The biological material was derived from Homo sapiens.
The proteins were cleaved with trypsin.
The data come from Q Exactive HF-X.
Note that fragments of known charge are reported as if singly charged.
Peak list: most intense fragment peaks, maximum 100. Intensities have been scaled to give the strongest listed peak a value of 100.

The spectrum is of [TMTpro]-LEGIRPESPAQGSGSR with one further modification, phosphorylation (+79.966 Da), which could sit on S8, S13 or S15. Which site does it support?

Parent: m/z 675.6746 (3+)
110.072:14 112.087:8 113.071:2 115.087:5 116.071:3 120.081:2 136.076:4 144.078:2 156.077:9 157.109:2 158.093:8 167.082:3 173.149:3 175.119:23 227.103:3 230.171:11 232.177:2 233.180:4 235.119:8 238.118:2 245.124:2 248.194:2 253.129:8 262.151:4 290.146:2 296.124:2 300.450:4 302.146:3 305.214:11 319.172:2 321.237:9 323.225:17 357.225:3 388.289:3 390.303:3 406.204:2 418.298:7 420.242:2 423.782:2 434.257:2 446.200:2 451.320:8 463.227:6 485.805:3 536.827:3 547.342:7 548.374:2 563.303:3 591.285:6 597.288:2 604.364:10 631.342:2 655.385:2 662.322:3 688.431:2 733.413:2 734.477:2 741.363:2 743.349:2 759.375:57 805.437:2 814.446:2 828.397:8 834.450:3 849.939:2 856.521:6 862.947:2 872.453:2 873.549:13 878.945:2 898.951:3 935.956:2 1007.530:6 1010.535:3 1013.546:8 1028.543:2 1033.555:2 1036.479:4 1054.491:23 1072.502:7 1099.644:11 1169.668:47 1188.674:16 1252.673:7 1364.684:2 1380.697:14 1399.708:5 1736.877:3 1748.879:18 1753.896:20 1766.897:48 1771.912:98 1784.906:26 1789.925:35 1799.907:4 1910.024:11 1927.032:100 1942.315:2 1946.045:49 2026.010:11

There is a fit between y5 at 463.227, y6 at 591.285 and y8 at 759.375 and S8, and none between y5 at 463.227, y6 at 591.285 and y8 at 759.375 and S13. The fragment evidence, y5 at 463.227, y6 at 591.285 and y8 at 759.375, agrees with S8 but not with S15. The residue carrying it is S8: [TMTpro]-LEGIRPES[Phospho]PAQGSGSR.

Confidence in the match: secure
Explained peaks:
- y1, 175.119
- y2, 262.151
- y3, 319.172
- y4, 406.204
- y5, 463.227
- y6, 591.285
- y7, 662.322
- y8, 759.375
- b1, 418.298
- b2, 547.342
- b3, 604.364
- b5, 873.549
- b6++, 485.805
- b7, 1099.644
- y1-H2O, 157.109
- y1-NH3, 158.093
- y2-NH3, 245.124
- y3-NH3, 302.146
- y5-NH3, 446.200
- y8-H2O, 741.363
- y9-H3PO4, 828.397
- y11-H3PO4, 1054.491
- y14-H3PO4, 1380.697
- b5-NH3, 856.521
- a1, 390.303
- immonium R-NH3, 112.087
- tag ion, 305.214